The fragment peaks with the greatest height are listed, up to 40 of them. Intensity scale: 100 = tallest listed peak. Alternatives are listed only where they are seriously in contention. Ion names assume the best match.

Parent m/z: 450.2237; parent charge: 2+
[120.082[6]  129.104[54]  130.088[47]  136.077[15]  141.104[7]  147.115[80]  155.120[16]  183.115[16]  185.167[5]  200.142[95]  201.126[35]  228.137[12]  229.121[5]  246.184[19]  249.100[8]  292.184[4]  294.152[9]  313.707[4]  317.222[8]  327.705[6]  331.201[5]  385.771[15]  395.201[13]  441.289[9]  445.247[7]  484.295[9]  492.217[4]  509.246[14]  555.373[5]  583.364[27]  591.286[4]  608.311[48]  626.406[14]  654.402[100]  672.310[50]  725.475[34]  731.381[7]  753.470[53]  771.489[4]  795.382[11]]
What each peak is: y1-H2O (129.104) | y1-NH3 (130.088) | imm. Y (136.077) | y1 (147.115) | a2 (200.142) | b2 (228.137) | y2 (294.152) | y3-CH4SO (331.201) | y3 (395.201) | y4-CH4SO (445.247) | y4-NH3 (492.217) | y4 (509.246) | y5-CH4SO (608.311) | y5 (672.310)
Match: NIYNTM[Oxidation]K - almost certain
Calculated monoisotopic mass: 898.4219 Da; Mass error: +12.2 ppm; Matched intensity: 51%; Bonds covered: 5 of 6; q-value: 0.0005; Source protein: Zinc-dependent alcohol dehydrogenase family protein (KII88_01880, A0AB35FY11); Precursor neutral mass: 898.433 Da; Residues the ladder does not order: N1-I2
Probably co-isolated: ERVVVAVK [z=2] - y2 (246.184) | y3 (317.222) | b4 (484.295) | b5 (583.364) | b6 (654.402) | b7 (753.470)

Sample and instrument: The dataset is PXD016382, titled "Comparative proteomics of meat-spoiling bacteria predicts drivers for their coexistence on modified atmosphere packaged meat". Recorded for this sample: material: bacterial cells; medium: meat simulation medium; time: exponential growth phase. Proteolytic enzyme: trypsin. The measurements used Q Exactive HF-X as the mass spectrometer and HCD for fragmentation.